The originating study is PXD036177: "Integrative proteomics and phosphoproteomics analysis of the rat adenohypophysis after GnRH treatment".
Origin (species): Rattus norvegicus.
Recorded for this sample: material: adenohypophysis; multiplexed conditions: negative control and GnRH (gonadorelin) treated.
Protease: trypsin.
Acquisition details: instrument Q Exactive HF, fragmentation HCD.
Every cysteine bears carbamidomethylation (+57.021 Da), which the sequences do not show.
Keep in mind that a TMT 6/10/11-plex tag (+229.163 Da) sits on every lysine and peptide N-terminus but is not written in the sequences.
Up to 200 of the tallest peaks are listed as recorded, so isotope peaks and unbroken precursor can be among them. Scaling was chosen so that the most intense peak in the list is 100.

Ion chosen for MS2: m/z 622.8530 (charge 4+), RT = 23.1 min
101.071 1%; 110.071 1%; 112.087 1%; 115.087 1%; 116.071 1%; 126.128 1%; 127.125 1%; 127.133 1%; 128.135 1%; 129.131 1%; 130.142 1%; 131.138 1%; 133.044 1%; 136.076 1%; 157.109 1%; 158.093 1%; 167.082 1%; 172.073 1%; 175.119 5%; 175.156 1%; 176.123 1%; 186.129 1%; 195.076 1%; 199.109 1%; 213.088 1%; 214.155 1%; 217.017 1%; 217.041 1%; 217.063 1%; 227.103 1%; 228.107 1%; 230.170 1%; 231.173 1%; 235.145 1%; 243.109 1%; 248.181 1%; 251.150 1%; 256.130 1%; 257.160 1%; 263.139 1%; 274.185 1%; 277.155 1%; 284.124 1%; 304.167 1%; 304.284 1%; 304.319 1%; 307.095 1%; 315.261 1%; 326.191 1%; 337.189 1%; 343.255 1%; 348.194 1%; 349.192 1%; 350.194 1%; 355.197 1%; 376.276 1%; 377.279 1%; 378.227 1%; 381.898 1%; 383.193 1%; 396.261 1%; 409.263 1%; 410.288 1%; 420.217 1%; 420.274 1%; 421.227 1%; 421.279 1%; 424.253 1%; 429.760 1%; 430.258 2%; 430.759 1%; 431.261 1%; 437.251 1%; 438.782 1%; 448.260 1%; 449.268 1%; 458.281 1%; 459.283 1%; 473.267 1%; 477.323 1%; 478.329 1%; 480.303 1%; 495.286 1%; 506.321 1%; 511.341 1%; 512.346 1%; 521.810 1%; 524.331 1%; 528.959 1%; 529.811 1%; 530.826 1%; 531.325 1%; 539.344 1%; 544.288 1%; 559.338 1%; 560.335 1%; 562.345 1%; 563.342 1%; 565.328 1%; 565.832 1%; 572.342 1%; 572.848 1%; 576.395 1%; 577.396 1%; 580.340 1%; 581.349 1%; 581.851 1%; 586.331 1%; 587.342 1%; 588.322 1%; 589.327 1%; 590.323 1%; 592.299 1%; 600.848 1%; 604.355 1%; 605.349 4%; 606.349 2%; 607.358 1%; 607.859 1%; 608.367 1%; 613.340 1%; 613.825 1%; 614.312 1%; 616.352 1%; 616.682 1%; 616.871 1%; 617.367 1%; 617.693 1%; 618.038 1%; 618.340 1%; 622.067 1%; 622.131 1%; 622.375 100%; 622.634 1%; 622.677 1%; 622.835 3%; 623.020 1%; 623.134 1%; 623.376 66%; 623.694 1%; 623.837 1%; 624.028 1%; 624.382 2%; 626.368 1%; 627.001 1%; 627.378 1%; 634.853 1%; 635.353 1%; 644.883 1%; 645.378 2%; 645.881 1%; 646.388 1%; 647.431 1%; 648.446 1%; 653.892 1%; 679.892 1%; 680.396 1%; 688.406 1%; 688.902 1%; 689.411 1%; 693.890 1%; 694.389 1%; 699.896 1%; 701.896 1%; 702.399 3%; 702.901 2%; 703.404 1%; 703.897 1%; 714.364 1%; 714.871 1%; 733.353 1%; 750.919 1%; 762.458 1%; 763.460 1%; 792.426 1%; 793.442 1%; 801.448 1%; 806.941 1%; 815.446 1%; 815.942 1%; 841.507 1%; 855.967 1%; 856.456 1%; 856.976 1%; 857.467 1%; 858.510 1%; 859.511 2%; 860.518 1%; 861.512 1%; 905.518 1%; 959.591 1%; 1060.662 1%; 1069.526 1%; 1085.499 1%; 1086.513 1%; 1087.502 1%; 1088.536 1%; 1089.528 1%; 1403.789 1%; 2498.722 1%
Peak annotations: y1 +K at 376.28, y2 +T at 477.32, y3 +V at 576.40, y4 +A at 647.43, y5 +N[Deamidated] at 762.46, y6 +P at 859.51, y6++ at 430.26, b3++ +KTE at 409.26, b5 +AA at 959.59, b5++ at 480.30, b6++ +T at 530.83, b7++ +T at 581.35, b8++ +A at 616.87, b9++ +G at 645.38, b10 +N at 1403.79, b10++ at 702.40, b11++ +P at 750.92, b12++ +E at 815.45, y6-H2O at 841.51, b7-H2O++ at 572.34, b8-H2O++ at 607.86, b10-NH3++ at 693.89, b12-NH3++ at 806.94, AGN internal at 243.11, PN[Deamidated]A internal at 284.12, PN[Deamidated]AV internal at 383.19, intact tag at 230.17, reporter at 126.13, reporter at 127.13, reporter at 127.13, reporter at 128.14, reporter at 129.13, reporter at 130.14, reporter at 131.14, intact tag M+1 at 231.17, y1 M+1 at 377.28, y6++ M+1 at 430.76, y6++ M+2 at 431.26, y2 M+1 at 478.33, b6++ M+1 at 531.33, b7-H2O++ M+1 at 572.85, y3 M+1 at 577.40, b7++ M+1 at 581.85, b8++ M+1 at 617.37, b9++ M+1 at 645.88, b9++ M+2 at 646.39, b10-NH3++ M+1 at 694.39, b10++ M+1 at 702.90, b10++ M+2 at 703.40, y5 M+1 at 763.46, b12++ M+1 at 815.94, y6 M+1 at 860.52
Peptide: KTEAATTAGNPEPN[Deamidated]AVTK (confidence 99%)
PTMs: deamidation on N14
Chemical formula: C99[13C]12H185N24[15N]3O36
Calculated mass: 2487.3789 Da
Precursor mass error: +1.6 ppm
Explained intensity: 12%
Bond coverage: 14 of 17
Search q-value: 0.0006
Taxon: Rattus norvegicus
Residues the ladder does not order: K1-E3